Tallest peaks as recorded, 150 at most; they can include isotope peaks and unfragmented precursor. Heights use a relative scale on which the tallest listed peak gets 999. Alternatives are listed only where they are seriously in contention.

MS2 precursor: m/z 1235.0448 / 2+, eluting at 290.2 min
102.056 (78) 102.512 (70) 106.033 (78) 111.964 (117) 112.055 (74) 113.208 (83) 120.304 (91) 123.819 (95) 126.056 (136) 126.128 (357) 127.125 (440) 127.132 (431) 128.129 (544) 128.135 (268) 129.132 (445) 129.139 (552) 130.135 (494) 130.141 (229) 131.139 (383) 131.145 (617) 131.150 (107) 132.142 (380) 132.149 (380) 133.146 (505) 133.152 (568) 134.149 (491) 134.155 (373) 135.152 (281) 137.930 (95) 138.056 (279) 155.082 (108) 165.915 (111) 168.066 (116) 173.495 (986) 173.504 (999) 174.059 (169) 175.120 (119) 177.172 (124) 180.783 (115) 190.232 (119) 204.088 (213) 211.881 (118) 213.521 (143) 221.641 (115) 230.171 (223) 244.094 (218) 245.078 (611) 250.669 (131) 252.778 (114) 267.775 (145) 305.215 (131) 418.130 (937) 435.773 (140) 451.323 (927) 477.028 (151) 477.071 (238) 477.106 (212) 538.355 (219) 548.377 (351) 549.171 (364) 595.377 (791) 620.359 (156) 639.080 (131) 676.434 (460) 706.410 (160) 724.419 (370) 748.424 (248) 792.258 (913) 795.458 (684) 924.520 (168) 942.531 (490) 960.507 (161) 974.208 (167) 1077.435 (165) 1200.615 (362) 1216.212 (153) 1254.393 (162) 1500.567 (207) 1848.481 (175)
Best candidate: (+42.01)-MEDMNEYSNIEEFAEGSK(+304.21)
Estimated probability: 99%
Elemental formula: C98[13C]7H158N22[15N]2O40S2; Theoretical neutral mass: 2468.0684 Da; Precursor mass error: +2.7 ppm; Matched intensity: 65%; From protein: Heterogeneous nuclear ribonucleoprotein D-like (Hnrnpdl, Q9Z130); Position in protein: 1-18; Protein's organism: Mus musculus; Observed mass: 2468.075 Da
Ions assigned:
mz,ion
418.130,b3
451.323,y1
792.258,b6
595.377,y3
795.458,y5
131.145,tag reporter
245.078,int ED
133.152,tag reporter
129.139,tag reporter
128.129,tag reporter
133.146,tag reporter
130.135,tag reporter
134.149,tag reporter
942.531,y6
129.132,tag reporter
127.125,tag reporter
127.132,tag reporter
131.139,tag reporter
132.149,tag reporter
132.142,tag reporter
134.155,tag reporter
724.419,y4
549.171,b4
1200.615,y8
126.128,tag reporter
135.152,tag reporter
128.135,tag reporter
130.141,tag reporter
538.355,y2
244.094,int NE
174.059,b1
924.520,y6-H2O
706.410,y4-H2O
305.215,whole tag
131.150,tag reporter
102.056,imm(E)

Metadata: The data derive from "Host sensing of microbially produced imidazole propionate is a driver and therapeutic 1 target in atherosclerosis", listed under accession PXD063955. The sample derives from Mus musculus. Proteins were subjected to digestion with trypsin. Setup: Orbitrap Fusion, HCD.